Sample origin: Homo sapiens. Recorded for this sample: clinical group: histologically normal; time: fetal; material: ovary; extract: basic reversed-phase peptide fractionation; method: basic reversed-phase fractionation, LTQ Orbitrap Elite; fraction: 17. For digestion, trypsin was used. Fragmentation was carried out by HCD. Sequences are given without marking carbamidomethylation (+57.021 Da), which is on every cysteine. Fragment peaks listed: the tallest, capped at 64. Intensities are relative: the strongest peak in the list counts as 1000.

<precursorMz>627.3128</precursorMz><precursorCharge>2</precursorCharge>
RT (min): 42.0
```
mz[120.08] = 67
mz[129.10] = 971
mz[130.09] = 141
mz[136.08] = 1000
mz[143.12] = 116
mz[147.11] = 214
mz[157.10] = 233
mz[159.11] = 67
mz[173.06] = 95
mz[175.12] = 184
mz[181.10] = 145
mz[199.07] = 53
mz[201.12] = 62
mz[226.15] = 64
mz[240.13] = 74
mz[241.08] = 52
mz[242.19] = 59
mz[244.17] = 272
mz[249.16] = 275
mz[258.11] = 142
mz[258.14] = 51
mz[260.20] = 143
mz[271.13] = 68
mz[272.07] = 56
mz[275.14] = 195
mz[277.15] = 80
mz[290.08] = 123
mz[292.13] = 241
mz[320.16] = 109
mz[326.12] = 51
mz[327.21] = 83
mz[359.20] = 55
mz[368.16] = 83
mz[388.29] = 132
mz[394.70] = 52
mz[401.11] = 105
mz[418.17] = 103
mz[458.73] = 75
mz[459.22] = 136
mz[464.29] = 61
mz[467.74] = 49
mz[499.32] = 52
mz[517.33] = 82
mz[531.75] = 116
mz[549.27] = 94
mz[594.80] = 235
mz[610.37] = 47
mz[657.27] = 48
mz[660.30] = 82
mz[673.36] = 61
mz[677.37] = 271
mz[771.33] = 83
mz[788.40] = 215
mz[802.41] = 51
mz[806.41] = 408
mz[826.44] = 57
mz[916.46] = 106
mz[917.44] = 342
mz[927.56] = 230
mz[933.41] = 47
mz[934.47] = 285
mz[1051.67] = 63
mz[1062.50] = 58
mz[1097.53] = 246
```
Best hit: [+43.0058]-LYQECEKLK
Chance of being right: 0.99
Close rivals: none in contention
Modifications: carbamylation on the N-terminus
Elemental formula: C54H88N14O18S
Backbone bonds with an ion: 8 of 8
Measured neutral mass: 1252.611 Da
Fragment ions: {"129.10": "a_1", "130.09": "y_1-NH3", "136.08": "Y immonium", "147.11": "y_1", "157.10": "b_1", "240.13": "internal-EK-H2O", "242.19": "y_2-H2O", "258.11": "internal-QE", "258.14": "internal-EK", "260.20": "y_2", "272.07": "internal-EC-H2O", "290.08": "internal-EC", "292.13": "internal-YQ", "320.16": "b_2", "388.29": "y_3", "394.70": "y_6-H2O(2+)", "418.17": "internal-CEK", "458.73": "y_7-H2O(2+)", "459.22": "y_7-NH3(2+)", "467.74": "y_7(2+)", "499.32": "y_4-H2O", "517.33": "y_4", "549.27": "y_8(2+)", "677.37": "y_5", "788.40": "y_6-H2O", "806.41": "y_6", "916.46": "y_7-H2O", "917.44": "y_7-NH3", "934.47": "y_7", "1097.53": "y_8"}